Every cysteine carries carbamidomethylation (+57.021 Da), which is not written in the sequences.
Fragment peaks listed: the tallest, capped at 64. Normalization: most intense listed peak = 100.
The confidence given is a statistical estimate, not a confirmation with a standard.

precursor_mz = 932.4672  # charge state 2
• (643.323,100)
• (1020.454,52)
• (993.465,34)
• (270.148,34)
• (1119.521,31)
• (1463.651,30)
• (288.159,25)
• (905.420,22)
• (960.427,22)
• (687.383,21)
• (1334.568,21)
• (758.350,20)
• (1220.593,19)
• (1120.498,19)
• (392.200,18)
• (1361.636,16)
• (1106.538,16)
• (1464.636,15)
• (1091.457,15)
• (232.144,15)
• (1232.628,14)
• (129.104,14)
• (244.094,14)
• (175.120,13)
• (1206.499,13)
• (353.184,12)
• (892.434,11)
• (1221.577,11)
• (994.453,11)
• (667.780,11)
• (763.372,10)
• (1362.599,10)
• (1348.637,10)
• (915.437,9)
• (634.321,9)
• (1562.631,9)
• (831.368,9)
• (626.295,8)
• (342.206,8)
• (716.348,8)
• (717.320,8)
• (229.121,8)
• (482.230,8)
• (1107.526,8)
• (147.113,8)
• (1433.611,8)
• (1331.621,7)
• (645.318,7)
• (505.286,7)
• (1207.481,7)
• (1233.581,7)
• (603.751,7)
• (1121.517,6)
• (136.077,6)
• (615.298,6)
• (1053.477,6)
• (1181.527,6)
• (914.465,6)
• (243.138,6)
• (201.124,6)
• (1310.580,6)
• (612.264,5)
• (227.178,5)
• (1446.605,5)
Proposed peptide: SSLLDQNLTEEEINMK (high, 99%)
Mods: none
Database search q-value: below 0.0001
Protein match: Dystonin (DST, Q03001)
Species: Homo sapiens
Residues whose order the peaks leave open: S1-L3, L4-D5, T9-E10, N14-M15
Fragment ions:
129.104  y1-H2O
147.113  y1
270.148  b3-H2O
288.159  b3
342.206  int LLD
392.200  y3
505.286  y4
634.321  y5
763.372  y6
993.465  y8
1106.538  y9
1220.593  y10
1331.621  y11-NH3
1348.637  y11
Likely also present: KEVEETDEMDQVELVDFDPNQER, charge 3, m/z 932.10; its peaks: y1 175.120, y5 643.323, b6 716.348, y6 758.350, y7 905.420, b8 960.427, y9 1119.521, b10 1206.499, y11 1361.636

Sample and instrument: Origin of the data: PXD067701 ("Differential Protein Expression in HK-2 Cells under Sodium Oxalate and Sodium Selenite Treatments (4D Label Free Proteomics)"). The sample analysed here came from Homo sapiens. Conditions of this sample: strain: HK-2; material: cells. Protease used: trypsin. MS/MS on Q Exactive, fragmentation by HCD.